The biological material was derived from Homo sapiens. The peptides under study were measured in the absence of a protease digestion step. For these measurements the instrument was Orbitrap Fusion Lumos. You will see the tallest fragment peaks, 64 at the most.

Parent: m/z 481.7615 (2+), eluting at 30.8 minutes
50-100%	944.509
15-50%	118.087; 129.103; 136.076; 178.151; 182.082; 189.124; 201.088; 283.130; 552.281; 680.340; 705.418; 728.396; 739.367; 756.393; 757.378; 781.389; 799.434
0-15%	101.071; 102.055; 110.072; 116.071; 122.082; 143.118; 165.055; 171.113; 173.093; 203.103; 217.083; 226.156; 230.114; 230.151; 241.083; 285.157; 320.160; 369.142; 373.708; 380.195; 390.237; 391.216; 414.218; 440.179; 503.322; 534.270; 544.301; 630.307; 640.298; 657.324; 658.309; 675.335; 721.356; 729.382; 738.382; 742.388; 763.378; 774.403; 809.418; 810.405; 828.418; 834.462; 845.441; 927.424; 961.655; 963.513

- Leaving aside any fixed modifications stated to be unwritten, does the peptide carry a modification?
  No.

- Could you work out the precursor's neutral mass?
  961.508 Da, found by subtracting 1.00728 from the m/z and multiplying the difference by 2.

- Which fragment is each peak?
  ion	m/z
a(1)	101.071
immonium E	102.055
y(1)	118.087
y(2)-H2O	171.113
y(2)	189.124
a(2)	230.114
b(2)-NH3	241.083
b(8)-H2O²⁺	414.218
b(6)-H2O	657.324
b(6)-NH3	658.309
b(6)	675.335
y(7)	705.418
b(7)-H2O	756.393
b(7)-NH3	757.378
b(7)	774.403
b(8)-NH3	828.418
y(8)	834.462
b(8)	845.441

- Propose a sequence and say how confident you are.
  QETKSTVAV (99%)

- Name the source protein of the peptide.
  Inositol 1,4,5-trisphosphate-gated calcium channel ITPR3 (ITPR3, Q14573), residues 1798 to 1806.